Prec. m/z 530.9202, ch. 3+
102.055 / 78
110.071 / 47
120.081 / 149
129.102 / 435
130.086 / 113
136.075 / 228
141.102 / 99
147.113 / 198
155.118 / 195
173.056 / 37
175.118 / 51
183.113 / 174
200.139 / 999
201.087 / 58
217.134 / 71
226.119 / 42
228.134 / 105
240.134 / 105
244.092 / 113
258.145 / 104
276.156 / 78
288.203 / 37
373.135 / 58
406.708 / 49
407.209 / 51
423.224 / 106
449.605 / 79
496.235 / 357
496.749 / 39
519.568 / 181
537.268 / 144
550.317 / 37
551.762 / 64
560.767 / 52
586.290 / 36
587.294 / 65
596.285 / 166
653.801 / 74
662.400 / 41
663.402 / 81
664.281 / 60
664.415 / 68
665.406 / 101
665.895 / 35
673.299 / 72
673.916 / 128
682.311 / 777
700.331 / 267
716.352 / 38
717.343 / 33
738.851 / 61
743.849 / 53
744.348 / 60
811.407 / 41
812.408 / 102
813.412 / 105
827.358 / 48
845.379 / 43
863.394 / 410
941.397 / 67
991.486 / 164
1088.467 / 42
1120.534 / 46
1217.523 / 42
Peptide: NIGDAEKYYNFEK [confident, 99%]
Molecular formula: C72H103N17O24
Precursor mass error: +1.6 ppm
Matched intensity: 65%
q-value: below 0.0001
Organism: Akkermansia muciniphila
Residues whose order the peaks leave open: none
Fragment annotation:
ion	m/z
imm E	102.055
imm F	120.081
y(1)-H2O	129.102
y(1)-NH3	130.086
imm Y	136.075
y(1)	147.113
internal GD	173.056
a(2)	200.139
internal AE	201.087
b(2)	228.134
internal GDA	244.092
y(2)-H2O	258.145
y(2)	276.156
internal GDAE	373.135
y(3)	423.224
y(4)	537.268
y(8)-H2O++	551.762
y(8)++	560.767
y(9)++	596.285
y(10)++	653.801
y(11)-H2O++	673.299
y(11)++	682.311
y(5)	700.331
y(12)++	738.851
y(6)-H2O	845.379
y(6)	863.394
y(7)	991.486
y(8)	1120.534

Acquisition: The biological material was derived from Akkermansia muciniphila ATCC BAA-835. The sample: strain: MucT (ATCC BAA-835); material: cells; medium: basal medium; treatment: vehicle control; time: 21 h. Digest: trypsin. Instrument and fragmentation method: Orbitrap Exploris 480, HCD.